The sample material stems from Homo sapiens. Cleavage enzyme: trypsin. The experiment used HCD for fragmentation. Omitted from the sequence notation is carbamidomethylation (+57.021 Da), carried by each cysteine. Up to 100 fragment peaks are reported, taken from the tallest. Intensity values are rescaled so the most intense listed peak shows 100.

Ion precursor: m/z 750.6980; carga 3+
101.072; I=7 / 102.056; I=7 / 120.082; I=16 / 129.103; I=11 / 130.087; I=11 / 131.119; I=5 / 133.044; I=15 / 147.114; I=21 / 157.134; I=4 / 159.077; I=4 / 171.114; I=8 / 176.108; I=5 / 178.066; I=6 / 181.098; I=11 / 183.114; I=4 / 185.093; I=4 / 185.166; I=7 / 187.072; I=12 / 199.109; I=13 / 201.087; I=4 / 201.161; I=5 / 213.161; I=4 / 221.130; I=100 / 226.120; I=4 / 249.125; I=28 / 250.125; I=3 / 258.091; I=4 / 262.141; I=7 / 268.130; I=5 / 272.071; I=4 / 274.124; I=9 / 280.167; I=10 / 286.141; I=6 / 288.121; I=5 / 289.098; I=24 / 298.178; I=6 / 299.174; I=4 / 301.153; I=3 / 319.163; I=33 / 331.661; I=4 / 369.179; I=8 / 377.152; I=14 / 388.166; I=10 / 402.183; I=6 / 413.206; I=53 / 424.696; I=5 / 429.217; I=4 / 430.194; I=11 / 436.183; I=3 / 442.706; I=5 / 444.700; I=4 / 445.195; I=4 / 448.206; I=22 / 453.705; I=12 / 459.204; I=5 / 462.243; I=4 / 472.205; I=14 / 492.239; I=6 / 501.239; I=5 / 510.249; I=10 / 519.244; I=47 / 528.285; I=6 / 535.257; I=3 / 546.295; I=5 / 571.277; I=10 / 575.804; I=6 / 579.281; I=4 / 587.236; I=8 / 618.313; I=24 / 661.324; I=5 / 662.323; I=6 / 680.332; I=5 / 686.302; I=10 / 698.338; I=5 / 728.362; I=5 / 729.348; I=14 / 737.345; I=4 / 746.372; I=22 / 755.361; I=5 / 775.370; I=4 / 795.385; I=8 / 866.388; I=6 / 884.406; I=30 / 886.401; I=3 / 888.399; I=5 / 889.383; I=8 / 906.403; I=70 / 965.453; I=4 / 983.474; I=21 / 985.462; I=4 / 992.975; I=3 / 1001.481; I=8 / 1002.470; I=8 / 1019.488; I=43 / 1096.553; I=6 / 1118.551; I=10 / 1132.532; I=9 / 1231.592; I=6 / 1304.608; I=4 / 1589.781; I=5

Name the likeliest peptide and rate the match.
TFPTVN(deam)PSTGEVICQVAEGDK
Posterior probability: 99%

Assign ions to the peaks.
147.114 y1; 262.141 y2; 319.163 y3; 448.206 y4; 519.244 y5; 618.313 y6; 746.372 y7; 906.403 y8; 453.705 y8++; 1019.488 y9; 510.249 y9++; 1118.551 y10; 795.385 y15++; 1001.481 y19++; 249.125 b2; 546.295 b5; 661.324 b6; 1132.532 b11; 1231.592 b12; 129.103 y1-H2O; 130.087 y1-NH3; 301.153 y3-H2O; 430.194 y4-H2O; 728.362 y7-H2O; 729.348 y7-NH3; 888.399 y8-H2O; 889.383 y8-NH3; 444.700 y8-H2O++; 445.195 y8-NH3++; 1002.470 y9-NH3; 992.975 y19-NH3++; 429.217 b4-H2O; 528.285 b5-H2O; 985.462 b10-H2O; 221.130 a2; 159.077 int TG; 171.114 int VA; 181.098 int PT-H2O; 185.093 int PS; 185.166 int VI-CO; 187.072 int GE; 199.109 int PT; 201.087 int AE; 213.161 int VI; 268.130 int PST-H2O; 274.124 int IC; 280.167 int PTV-H2O; 286.141 int PST; 288.121 int TGE; 289.098 int CQ; 298.178 int PTV; 299.174 int QVA; 388.166 int CQV; 402.183 int ICQ; 413.206 int PTVN(deam); 459.204 int CQVA; 472.205 int PSTGE; 571.277 int PSTGEV; 101.072 immonium Q; 102.056 immonium E; 120.082 immonium F; 133.044 immonium C(cam)

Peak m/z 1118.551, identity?
The signal at m/z 1118.551 corresponds to y10, namely the last 10 residues (VICQVAEGDK), charge 1+.

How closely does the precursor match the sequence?
The calculated value is m/z 750.6913, and the resulting error is +8.9 ppm.

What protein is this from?
Aldehyde dehydrogenase, mitochondrial (ALDH2, P05091), residues 53 to 73.

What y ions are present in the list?
y1, y2, y3, y4, y5, y6, y7, y8, y9, y10, y15 and y19.